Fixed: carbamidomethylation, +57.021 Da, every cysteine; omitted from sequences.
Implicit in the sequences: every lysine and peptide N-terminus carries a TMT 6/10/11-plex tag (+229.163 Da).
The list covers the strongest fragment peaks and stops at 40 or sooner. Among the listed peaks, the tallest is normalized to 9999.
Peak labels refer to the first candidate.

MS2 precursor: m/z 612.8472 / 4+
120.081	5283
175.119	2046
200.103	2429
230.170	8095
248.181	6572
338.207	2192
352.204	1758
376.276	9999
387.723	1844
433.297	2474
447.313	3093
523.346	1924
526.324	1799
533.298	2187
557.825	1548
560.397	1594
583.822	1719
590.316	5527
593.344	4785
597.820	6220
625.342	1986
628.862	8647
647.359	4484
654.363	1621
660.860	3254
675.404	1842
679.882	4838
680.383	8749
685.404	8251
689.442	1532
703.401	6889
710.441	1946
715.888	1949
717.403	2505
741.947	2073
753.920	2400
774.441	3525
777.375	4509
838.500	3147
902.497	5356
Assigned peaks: 230.170 (cleaved tag), 376.276 (y1), 533.298 (b3), 590.316 (b4), 593.344 (y8-CH4SO^2), 625.342 (y8^2), 628.862 (y9-CH4SO^2), 660.860 (y9^2), 675.404 (a5), 685.404 (y10-CH4SO^2), 703.401 (b5), 710.441 (b6-CH4SO), 717.403 (y10^2), 774.441 (b6), 838.500 (b7-CH4SO), 902.497 (b7)
Call: M(ox)VGGIAQIIAAQEEM(ox)LRK, probability 99%
PTMs: oxidation on M1 and oxidation on M15
Molecular formula: C100[13C]8H188N26[15N]2O31S2
Calculated mass: 2447.3646 Da
Intensity explained: 51%
Protein match: Talin-1 (TLN1, Q9Y490)
Protein positions: 2494-2511
Organism: Homo sapiens
Neutral mass: 2447.360 Da

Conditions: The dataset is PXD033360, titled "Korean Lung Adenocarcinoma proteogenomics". Sample organism: Homo sapiens. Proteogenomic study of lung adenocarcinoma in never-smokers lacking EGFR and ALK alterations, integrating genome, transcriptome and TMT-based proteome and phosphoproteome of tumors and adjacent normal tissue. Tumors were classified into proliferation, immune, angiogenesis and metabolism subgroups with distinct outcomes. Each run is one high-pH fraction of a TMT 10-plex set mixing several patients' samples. Sample details: material: lung tissue; clinical group: never-smoker lung adenocarcinoma without EGFR or ALK alteration; extract: tryptic peptides, high-pH reversed-phase fraction, global proteome; fraction: 9. Proteolytic enzyme: trypsin. Precursors were fragmented using HCD; instrument: Q Exactive.